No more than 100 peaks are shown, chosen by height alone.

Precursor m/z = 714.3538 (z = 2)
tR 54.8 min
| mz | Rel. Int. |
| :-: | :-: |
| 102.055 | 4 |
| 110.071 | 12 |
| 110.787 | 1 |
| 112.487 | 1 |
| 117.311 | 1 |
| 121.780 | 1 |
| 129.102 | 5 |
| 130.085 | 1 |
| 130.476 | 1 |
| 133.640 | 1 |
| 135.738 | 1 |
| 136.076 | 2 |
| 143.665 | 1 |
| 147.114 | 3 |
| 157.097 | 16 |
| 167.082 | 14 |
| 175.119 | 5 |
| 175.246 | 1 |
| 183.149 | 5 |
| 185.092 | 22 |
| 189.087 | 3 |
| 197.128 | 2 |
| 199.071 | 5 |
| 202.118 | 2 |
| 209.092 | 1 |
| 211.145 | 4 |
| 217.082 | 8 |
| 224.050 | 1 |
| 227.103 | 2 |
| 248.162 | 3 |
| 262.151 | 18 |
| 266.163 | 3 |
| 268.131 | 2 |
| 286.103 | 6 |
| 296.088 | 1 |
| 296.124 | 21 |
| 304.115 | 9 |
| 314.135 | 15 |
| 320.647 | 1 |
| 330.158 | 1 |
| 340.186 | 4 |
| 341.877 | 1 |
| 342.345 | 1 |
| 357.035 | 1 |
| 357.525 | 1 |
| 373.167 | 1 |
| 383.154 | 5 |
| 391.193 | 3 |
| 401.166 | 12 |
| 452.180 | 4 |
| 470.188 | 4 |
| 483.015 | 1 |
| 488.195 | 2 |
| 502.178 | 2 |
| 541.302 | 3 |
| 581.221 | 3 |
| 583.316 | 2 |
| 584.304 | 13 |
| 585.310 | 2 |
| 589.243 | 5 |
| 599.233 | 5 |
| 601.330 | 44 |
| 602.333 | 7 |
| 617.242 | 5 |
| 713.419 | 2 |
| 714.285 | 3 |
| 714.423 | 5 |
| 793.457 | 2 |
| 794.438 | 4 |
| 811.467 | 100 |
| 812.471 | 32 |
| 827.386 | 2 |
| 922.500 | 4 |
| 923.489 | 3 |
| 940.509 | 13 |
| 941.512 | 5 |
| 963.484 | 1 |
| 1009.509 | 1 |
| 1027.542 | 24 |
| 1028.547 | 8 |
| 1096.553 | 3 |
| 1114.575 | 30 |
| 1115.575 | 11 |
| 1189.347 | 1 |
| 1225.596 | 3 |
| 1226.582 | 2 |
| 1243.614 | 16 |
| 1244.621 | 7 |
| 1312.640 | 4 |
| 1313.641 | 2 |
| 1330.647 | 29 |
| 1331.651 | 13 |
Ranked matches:
1. PSESSEPIPLESR [firm]
PTMs: none; Formula: C60H98N16O24; Error: -0.7 ppm; Matched intensity: 88%; Backbone bonds with an ion: 10 of 12; Species: Homo sapiens; Order not shown by the fragments: P7-I8, P9-L10
Explained peaks: [(102.055, "immonium E"), (157.097, "a2"), (167.082, "b2-H2O"), (175.119, "y1"), (183.149, "internal-PI-CO"), (185.092, "b2"), (189.087, "internal-SE-CO"), (199.071, "internal-SE-H2O"), (209.092, "internal-EP-H2O"), (211.145, "internal-PI"), (217.082, "internal-SE"), (227.103, "internal-EP"), (262.151, "y2"), (286.103, "internal-SES-H2O"), (296.124, "b3-H2O"), (304.115, "internal-SES"), (314.135, "b3"), (340.186, "internal-EPI"), (383.154, "b4-H2O"), (391.193, "y3"), (401.166, "b4"), (470.188, "b5-H2O"), (488.195, "b5"), (583.316, "y5-H2O"), (584.304, "y5-NH3"), (585.310, "y5-NH3 M+1"), (589.243, "a6"), (599.233, "b6-H2O"), (601.330, "y5"), (602.333, "y5 M+1"), (617.242, "b6"), (793.457, "y7-H2O"), (794.438, "y7-NH3"), (811.467, "y7"), (812.471, "y7 M+1"), (827.386, "b8"), (922.500, "y8-H2O"), (923.489, "y8-NH3"), (940.509, "y8"), (941.512, "y8 M+1"), (1027.542, "y9"), (1028.547, "y9 M+1"), (1096.553, "y10-H2O"), (1114.575, "y10"), (1115.575, "y10 M+1"), (1225.596, "y11-H2O"), (1226.582, "y11-NH3"), (1243.614, "y11"), (1244.621, "y11 M+1"), (1312.640, "y12-H2O"), (1313.641, "y12-H2O M+1"), (1330.647, "y12"), (1331.651, "y12 M+1")]

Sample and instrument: Source organism: Homo sapiens. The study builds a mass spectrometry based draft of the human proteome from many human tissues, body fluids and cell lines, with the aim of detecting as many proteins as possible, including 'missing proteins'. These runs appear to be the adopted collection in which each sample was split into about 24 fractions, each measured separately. The technique used to fragment the peptides was HCD.